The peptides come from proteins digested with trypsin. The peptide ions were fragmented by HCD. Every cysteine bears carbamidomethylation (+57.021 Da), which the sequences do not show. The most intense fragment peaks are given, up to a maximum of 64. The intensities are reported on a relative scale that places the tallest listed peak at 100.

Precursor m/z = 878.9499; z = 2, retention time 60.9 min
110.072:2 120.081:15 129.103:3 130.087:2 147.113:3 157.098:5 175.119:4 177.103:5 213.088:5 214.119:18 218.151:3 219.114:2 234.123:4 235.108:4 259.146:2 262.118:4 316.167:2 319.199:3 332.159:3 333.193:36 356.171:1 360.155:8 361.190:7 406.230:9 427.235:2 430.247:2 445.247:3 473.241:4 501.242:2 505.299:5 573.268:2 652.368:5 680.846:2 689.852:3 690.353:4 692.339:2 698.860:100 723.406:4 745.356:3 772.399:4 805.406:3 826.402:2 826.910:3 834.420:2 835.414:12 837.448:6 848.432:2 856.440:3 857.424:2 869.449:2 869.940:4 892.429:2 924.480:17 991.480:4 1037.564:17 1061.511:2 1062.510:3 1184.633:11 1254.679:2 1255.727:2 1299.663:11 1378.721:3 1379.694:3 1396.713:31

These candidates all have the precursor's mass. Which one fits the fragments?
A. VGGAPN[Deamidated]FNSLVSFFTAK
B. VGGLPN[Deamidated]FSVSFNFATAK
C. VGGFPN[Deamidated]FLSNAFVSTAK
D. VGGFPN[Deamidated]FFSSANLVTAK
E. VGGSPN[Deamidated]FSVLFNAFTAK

Best fit: C

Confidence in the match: 99%
Peak annotations: 147.11 [y1], 218.15 [y2], 319.20 [y3], 406.23 [y4], 505.30 [y5], 652.37 [y6], 723.41 [y7], 837.45 [y8], 924.48 [y9], 1037.56 [y10], 1184.63 [y11], 1299.66 [y12], 1396.71 [y13], 698.86 [y13++], 772.40 [y14++], 157.10 [b2], 214.12 [b3], 361.19 [b4], 573.27 [b6], 130.09 [y1-NH3], 1379.69 [y13-NH3], 689.85 [y13-H2O++], 690.35 [y13-NH3++], 129.10 [a2], 333.19 [a4], 869.94 [prec-H2O++], 213.09 [PN[Deamidated] internal], 219.11 [AF internal], 262.12 [GGF internal], 360.16 [FPN[Deamidated] internal], 473.24 [PN[Deamidated]FL internal], 120.08 [imm(F)]